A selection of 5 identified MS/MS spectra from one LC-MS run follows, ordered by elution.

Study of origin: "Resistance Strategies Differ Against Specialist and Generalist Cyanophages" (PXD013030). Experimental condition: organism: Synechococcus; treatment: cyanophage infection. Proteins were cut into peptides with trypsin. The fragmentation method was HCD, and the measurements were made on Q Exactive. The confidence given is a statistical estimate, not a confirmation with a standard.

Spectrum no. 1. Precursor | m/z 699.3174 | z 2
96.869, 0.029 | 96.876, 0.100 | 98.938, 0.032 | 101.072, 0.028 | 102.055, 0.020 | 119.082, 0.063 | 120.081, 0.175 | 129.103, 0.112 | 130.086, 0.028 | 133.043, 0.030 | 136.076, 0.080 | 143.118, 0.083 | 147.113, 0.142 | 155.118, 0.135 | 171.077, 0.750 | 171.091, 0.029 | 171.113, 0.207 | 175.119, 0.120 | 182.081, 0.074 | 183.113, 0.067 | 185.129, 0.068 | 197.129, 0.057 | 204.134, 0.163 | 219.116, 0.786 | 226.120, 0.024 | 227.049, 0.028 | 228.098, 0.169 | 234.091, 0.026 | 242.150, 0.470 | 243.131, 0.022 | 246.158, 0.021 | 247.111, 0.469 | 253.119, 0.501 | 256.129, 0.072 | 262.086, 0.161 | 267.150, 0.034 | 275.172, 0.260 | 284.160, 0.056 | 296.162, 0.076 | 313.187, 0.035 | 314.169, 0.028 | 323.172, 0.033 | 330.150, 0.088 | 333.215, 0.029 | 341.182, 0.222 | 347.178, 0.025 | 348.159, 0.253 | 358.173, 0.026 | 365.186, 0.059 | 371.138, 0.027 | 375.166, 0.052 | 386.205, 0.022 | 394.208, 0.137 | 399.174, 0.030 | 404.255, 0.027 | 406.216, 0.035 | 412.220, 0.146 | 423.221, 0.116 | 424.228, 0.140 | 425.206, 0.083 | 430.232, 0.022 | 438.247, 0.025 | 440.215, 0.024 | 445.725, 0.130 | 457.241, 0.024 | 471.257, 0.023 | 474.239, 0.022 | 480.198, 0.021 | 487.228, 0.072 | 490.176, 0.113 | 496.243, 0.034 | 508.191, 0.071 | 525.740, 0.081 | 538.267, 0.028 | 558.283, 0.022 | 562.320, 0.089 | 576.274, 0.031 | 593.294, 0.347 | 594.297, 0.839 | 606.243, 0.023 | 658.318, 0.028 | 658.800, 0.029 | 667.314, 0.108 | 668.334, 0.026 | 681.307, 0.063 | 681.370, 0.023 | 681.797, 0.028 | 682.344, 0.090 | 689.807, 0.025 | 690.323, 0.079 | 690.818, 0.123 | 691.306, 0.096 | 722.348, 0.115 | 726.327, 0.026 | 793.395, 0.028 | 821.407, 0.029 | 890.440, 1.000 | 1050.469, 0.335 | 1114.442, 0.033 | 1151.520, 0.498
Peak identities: 890.440: y9; 219.116: a2; 1151.520: y11; 247.111: b2; 1050.469: y10; 348.159: b3; 147.113: y1; 445.725: y9++; 722.348: y7; 490.176: b4-H2O; 129.103: y1-H2O; 667.314: parent-CH4SO++; 562.320: y6; 330.150: b3-H2O; 525.740: y10++; 508.191: b4; 183.113: b2-CH4SO; 284.160: b3-CH4SO; 133.043: immonium C(cam); 333.215: y3; 793.395: y8; 130.086: y1-NH3; 404.255: y4; 480.198: a4
Likeliest peptide: M(+15.99)VTC(+57.02)PAC(+57.02)GTASVK [99%]
Elemental formula: C55H96N16O20S3
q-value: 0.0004
Precursor neutral mass: 1396.620 Da
Order not fixed by the main ion series: M1-V2, G8-T9, S11-V12

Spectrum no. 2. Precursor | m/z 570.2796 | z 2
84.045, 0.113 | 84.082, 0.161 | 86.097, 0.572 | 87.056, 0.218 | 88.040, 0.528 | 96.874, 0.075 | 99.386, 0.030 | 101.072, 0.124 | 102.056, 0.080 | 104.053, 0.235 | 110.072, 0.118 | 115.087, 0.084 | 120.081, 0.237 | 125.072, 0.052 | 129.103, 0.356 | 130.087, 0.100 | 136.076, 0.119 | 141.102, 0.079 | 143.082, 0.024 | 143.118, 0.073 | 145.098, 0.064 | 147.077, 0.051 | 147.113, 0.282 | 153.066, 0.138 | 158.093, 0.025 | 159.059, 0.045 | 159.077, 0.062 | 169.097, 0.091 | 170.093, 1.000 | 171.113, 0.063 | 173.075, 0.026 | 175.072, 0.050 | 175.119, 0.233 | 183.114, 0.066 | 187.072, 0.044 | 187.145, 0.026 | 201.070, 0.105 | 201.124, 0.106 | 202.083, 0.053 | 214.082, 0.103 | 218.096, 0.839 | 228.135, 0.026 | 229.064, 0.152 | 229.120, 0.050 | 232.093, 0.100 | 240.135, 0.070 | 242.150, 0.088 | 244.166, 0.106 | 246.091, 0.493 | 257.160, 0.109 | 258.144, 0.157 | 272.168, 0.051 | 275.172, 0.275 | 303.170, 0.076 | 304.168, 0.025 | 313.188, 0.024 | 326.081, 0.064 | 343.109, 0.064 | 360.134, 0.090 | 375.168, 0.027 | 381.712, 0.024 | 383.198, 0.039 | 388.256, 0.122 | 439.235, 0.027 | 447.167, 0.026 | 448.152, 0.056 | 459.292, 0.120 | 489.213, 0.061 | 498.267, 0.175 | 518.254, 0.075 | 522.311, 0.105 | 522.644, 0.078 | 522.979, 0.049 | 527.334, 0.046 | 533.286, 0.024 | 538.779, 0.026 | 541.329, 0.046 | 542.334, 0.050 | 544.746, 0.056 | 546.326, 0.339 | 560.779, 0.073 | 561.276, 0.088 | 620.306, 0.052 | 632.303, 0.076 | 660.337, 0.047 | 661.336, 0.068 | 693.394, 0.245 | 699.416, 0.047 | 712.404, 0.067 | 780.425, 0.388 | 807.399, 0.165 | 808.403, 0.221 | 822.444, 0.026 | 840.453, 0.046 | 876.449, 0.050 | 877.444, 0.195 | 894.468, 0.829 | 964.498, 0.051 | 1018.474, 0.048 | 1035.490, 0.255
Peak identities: 218.096: a2; 894.468: y8; 86.097: immonium L/I; 246.091: b2; 780.425: y7; 129.103: y1-H2O; 546.326: y5; 147.113: y1; 275.172: y2; 693.394: y6; 120.081: immonium F; 104.053: immonium M; 87.056: a1; 877.444: y8-NH3; 84.082: immonium K-NH3; 258.144: y2-NH3; 229.064: b2-NH3; 101.072: immonium Q; 388.256: y3; 459.292: y4; 84.045: immonium Q-NH3; 257.160: y2-H2O; 130.087: y1-NH3; 360.134: b3; 561.276: parent-H2O++; 242.150: IQ internal; 343.109: b3-NH3; 159.077: SA internal; 202.083: NS internal; 447.167: b4; 313.188: AIQ internal; 381.712: y7-H2O++
Likeliest peptide: NMNSFSAIQK [99%]
Elemental formula: C48H78N14O16S
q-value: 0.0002
Precursor neutral mass: 1138.545 Da
Order not fixed by the main ion series: N1-M2

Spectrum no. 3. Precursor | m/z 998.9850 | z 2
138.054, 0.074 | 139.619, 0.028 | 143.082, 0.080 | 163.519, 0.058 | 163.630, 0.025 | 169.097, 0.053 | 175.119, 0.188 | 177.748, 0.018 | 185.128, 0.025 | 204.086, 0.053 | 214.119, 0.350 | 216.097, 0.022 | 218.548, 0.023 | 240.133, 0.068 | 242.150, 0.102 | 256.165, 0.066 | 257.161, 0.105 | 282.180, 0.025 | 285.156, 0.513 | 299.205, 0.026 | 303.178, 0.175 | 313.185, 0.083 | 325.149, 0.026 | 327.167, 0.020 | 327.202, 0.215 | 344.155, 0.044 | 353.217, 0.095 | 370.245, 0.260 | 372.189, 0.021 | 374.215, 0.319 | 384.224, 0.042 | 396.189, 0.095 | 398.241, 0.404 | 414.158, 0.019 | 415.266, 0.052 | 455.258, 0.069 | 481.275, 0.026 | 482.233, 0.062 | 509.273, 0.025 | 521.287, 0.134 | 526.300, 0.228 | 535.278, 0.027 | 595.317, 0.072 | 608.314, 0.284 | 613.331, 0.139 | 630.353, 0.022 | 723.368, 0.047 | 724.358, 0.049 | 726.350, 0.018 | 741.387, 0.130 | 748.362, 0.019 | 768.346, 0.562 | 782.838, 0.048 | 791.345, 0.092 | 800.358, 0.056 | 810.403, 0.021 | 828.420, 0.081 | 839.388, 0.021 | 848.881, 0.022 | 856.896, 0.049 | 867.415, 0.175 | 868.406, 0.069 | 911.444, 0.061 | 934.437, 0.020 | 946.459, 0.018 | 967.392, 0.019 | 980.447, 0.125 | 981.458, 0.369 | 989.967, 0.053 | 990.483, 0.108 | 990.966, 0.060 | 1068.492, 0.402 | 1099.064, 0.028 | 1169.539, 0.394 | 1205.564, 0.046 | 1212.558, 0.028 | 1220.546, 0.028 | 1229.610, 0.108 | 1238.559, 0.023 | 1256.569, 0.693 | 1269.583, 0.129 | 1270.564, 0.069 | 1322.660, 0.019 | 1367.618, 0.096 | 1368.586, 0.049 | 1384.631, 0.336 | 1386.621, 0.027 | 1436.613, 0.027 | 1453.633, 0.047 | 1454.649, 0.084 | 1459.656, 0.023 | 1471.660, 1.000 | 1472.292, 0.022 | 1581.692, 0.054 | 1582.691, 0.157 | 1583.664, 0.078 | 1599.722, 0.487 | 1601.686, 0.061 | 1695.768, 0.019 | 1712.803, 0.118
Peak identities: 1471.660: y13; 1256.569: y11; 768.346: y6; 285.156: b4; 1599.722: y14; 398.241: b5; 1068.492: y9; 1169.539: y10; 981.458: y8; 214.119: b3; 1384.631: y12; 374.215: y3; 608.314: y5; 370.245: a5; 526.300: b6; 327.202: AAAL internal; 175.119: y1; 867.415: y7; 303.178: y2; 1582.691: y14-NH3; 613.331: b7; 521.287: y4; 741.387: b8; 1712.803: y15; 1229.610: b13; 257.161: a4; 242.150: LQ internal; 313.185: ALQ internal; 828.420: b9; 143.082: b2; 595.317: b7-H2O; 256.165: AAL internal; 800.358: y14++; 989.967: parent-H2O++; 724.358: b8-NH3; 344.155: QSQ internal; 384.224: AALQ internal; 185.128: AL internal; 509.273: b6-NH3; 1459.656: b15-NH3; 1238.559: y11-H2O; 216.097: QS internal; 1695.768: y15-NH3
Likeliest peptide: AAAALQSQSTSNVC(+57.02)SFAQR [99%]
Elemental formula: C81H133N27O30S
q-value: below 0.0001
Precursor neutral mass: 1995.955 Da
Order not fixed by the main ion series: none

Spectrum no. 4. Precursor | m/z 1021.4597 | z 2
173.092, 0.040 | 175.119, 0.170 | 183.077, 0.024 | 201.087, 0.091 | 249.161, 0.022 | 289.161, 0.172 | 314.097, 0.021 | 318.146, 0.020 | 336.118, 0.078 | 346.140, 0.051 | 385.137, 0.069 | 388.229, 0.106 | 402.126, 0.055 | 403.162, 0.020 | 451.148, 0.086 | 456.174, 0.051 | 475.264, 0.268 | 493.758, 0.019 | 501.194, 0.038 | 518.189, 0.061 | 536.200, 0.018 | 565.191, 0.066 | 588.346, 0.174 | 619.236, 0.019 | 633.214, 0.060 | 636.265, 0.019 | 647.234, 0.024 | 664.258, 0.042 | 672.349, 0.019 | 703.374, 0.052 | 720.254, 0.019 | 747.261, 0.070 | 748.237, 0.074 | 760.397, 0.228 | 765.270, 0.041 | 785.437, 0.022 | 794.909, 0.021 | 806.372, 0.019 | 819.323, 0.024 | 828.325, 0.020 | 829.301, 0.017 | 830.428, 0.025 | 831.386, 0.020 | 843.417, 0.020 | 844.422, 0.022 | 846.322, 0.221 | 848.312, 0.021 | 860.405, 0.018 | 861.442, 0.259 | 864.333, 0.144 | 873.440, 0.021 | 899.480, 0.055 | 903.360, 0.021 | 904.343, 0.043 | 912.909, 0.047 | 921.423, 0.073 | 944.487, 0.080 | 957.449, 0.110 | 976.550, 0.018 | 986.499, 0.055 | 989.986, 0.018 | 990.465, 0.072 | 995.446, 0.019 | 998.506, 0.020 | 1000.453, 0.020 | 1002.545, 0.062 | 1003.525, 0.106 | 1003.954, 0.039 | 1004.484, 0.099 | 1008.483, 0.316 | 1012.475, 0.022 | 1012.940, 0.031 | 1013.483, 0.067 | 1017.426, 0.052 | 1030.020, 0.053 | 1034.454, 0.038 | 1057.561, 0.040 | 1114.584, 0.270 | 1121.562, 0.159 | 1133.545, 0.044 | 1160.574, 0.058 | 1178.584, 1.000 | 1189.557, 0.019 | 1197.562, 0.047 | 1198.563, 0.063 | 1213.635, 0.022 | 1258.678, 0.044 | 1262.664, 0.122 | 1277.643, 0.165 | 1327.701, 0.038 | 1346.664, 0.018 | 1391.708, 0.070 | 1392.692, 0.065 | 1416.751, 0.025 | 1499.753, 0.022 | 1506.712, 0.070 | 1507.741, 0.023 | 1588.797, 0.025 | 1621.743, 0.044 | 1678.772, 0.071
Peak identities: 1178.584: y11; 1008.483: y9; 1114.584: y11-CH4SO; 475.264: y4; 861.442: y8; 760.397: y7; 846.322: b8-H2O; 588.346: y5; 289.161: y2; 175.119: y1; 1277.643: y12; 1121.562: y10; 864.333: b8; 388.229: y3; 201.087: b2; 451.148: YGDD internal; 944.487: y9-CH4SO; 336.118: YGD internal; 748.237: b7-NH3; 921.423: y17++; 990.465: y9-H2O; 1678.772: y16; 1391.708: y13; 1506.712: y14; 747.261: b7-H2O; 518.189: b5-H2O; 633.214: b6-H2O; 1160.574: y11-H2O; 402.126: GDDN internal; 703.374: y6; 1017.426: b10-NH3; 346.140: b3-H2O; 912.909: y17-NH3++; 1621.743: y15; 904.343: b9-NH3; 765.270: b7; 173.092: a2; 1057.561: y10-CH4SO; 1327.701: y13-CH4SO; 1034.454: b10; 1012.940: parent-NH3++; 183.077: b2-H2O; 844.422: y8-NH3; 903.360: b9-H2O; 318.146: GLM(+15.99) internal; 831.386: y16-NH3++; 403.162: b4-H2O; 536.200: b5
Likeliest peptide: EAYGDDNVGLM(+15.99)TGDLSVNR [99%]
Elemental formula: C83H132N24O34S
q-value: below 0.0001
Precursor neutral mass: 2040.905 Da
Order not fixed by the main ion series: E1-A2

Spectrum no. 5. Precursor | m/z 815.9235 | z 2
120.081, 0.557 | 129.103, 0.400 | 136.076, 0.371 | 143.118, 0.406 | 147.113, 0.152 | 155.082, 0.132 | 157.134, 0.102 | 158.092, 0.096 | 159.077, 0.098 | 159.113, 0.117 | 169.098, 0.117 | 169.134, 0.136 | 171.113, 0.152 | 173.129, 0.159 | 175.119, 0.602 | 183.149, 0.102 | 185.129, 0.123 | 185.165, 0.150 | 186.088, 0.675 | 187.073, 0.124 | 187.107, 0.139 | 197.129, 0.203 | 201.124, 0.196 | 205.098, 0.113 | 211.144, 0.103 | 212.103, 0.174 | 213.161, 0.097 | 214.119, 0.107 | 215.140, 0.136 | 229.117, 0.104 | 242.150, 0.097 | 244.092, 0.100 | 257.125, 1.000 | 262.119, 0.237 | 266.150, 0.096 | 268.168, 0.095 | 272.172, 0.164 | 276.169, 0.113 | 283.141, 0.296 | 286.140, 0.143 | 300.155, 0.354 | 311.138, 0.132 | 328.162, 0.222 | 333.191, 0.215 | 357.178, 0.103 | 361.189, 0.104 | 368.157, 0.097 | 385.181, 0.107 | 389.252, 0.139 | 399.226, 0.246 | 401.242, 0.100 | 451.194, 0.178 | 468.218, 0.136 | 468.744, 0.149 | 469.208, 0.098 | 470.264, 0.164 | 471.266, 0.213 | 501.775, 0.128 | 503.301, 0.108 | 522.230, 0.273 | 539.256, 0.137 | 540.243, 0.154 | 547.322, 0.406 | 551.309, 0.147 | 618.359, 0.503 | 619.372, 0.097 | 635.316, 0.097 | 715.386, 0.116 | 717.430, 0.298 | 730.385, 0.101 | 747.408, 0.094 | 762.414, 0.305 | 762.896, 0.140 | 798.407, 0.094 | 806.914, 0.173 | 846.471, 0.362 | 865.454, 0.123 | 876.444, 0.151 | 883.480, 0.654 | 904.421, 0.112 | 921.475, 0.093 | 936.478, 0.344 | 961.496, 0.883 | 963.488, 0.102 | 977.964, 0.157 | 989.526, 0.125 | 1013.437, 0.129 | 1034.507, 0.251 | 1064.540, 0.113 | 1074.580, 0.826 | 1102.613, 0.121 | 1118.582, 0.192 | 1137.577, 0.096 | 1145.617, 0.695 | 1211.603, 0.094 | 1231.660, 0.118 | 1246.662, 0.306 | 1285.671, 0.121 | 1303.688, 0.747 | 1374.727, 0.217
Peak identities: 257.125: b3; 961.496: y9; 1074.580: y10; 1303.688: y13; 1145.617: y11; 186.088: b2; 175.119: y1; 618.359: y6; 547.322: y5; 143.118: VA-CO internal; 846.471: y8; 300.155: ALD internal; 1246.662: y12; 717.430: y7; 328.162: b4; 1374.727: y14; 197.129: TL-H2O internal; 201.124: LD-CO internal; 806.914: parent-H2O++; 540.243: b7-NH3; 171.113: VA internal; 389.252: y3; 539.256: b7-H2O; 468.218: b6-H2O; 215.140: TL internal; 311.138: b4-NH3; 185.129: AL internal; 1285.671: y13-H2O; 276.169: y2; 385.181: b5; 229.117: LD internal; 357.178: EVAG internal; 157.134: AL-CO internal; 159.077: GT internal; 469.208: b6-NH3; 368.157: b5-NH3; 158.092: a2
Likeliest peptide: ANAAGTALDEVAGTLTR [98%]
Elemental formula: C67H115N21O26
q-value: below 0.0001
Precursor neutral mass: 1629.832 Da
Order not fixed by the main ion series: A1-N2, G13-T14